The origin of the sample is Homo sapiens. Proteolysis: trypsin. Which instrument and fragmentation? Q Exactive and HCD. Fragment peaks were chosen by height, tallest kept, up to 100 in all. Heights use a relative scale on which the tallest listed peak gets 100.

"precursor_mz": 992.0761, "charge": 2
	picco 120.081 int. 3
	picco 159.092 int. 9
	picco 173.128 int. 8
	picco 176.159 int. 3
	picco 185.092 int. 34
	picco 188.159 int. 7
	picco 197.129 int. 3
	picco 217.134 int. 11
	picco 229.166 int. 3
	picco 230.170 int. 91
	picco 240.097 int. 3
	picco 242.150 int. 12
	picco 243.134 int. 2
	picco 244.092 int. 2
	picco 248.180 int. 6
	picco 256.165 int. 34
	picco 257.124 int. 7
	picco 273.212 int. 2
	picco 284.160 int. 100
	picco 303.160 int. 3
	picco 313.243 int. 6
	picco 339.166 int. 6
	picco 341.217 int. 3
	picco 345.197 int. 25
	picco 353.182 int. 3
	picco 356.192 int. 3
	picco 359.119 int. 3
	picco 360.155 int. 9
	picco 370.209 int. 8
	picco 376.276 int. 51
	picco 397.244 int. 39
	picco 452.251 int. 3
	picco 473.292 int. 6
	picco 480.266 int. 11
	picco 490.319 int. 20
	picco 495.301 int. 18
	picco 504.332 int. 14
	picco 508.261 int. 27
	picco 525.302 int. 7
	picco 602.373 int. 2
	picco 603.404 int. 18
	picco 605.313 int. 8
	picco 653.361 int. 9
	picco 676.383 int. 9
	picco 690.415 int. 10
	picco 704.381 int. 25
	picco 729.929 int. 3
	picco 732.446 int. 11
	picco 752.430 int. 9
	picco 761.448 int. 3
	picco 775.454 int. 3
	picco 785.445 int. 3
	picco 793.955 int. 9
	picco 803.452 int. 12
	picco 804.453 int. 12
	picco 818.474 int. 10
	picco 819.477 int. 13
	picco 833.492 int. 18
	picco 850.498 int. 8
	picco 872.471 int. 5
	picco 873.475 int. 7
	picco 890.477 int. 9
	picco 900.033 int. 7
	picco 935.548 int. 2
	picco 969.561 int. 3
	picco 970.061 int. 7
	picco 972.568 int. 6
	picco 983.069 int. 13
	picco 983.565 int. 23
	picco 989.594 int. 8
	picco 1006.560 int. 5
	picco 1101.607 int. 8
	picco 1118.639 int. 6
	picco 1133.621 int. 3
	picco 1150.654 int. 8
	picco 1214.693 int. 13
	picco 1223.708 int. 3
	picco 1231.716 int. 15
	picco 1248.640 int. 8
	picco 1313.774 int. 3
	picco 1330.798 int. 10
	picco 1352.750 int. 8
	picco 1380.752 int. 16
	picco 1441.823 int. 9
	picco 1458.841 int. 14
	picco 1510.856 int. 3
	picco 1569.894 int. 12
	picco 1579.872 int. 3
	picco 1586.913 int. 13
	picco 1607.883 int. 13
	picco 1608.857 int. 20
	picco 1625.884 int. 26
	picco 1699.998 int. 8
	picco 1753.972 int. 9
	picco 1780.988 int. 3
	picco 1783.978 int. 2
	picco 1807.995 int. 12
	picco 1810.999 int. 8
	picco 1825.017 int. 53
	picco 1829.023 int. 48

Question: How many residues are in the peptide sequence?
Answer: 15 residues long.

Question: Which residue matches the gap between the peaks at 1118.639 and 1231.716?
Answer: A gap of 113.077 fits leucine or isoleucine (L/I), residue mass 113.084.

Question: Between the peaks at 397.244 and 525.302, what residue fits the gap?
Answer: A gap of 128.058 fits glutamine (Q), residue mass 128.059.

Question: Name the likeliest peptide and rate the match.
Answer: (ac)-AAVLQQVLERTELNK(tmt) - 99%

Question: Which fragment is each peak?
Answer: 376.28 y1, 490.32 y2, 603.40 y3, 732.45 y4, 833.49 y5, 989.59 y6, 1118.64 y7, 1231.72 y8, 1330.80 y9, 1458.84 y10, 729.93 y10^2, 1586.91 y11, 793.96 y11^2, 1700.00 y12, 850.50 y12^2, 900.03 y13^2, 935.55 y14^2, 185.09 b2, 284.16 b3, 397.24 b4, 525.30 b5, 653.36 b6, 752.43 b7, 1150.65 b10, 1380.75 b12, 1607.88 b14, 473.29 y2-NH3, 972.57 y6-NH3, 1101.61 y7-NH3, 1214.69 y8-NH3, 1313.77 y9-NH3, 1441.82 y10-NH3, 1569.89 y11-NH3, 785.45 y11-NH3^2, 1133.62 b10-NH3, 256.17 a3, 1352.75 a12, 1579.87 a14, 983.07 prec-H2O^2, 983.57 prec-NH3^2, 242.15 internal LQ, 243.13 internal LE, 257.12 internal QQ, 341.22 internal VLQ, 356.19 internal QQV, 370.21 internal LQQ, 230.17 tag ion